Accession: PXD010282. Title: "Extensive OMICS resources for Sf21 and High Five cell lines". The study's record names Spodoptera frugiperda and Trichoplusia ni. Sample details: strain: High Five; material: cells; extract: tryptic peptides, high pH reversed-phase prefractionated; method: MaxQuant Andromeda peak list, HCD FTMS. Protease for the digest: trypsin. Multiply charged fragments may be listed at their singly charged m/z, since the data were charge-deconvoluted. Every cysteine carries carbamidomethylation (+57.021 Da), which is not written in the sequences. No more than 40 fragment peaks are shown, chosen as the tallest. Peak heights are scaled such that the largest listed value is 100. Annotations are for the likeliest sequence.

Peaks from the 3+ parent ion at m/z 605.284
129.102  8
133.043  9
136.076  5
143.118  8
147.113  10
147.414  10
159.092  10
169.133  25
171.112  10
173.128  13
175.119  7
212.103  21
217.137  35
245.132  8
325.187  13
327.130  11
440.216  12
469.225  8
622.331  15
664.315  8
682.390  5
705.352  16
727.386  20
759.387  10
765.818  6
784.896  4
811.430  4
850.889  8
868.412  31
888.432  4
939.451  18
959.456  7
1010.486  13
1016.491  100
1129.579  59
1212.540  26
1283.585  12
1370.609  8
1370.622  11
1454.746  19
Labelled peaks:
133.043: imm. C(cam)
136.076: imm. Y
143.118: a2
171.112: b2
175.119: y1
469.225: y3
664.315: b13-H2O++
705.352: y5
765.818: y13++
850.889: y15++
868.412: y6
939.451: y7
1010.486: y8
1212.540: y10
1283.585: y11
1370.622: y12
Proposed peptide: IGLCSASDAAYVHMYR
Estimated confidence: 0.99
Lower-ranked matches: nothing close
Explained intensity: 31%
Backbone bonds with an ion: 12 of 15
Source protein: Pulmonary surfactant-associated protein B (LOC113497828, A0A7E5VYH6)
Protein positions: 961-976
Protein's organism: Trichoplusia ni
Observed mass: 1812.830 Da
Order taken from the database: S7-D8, V12-H13, M14-Y15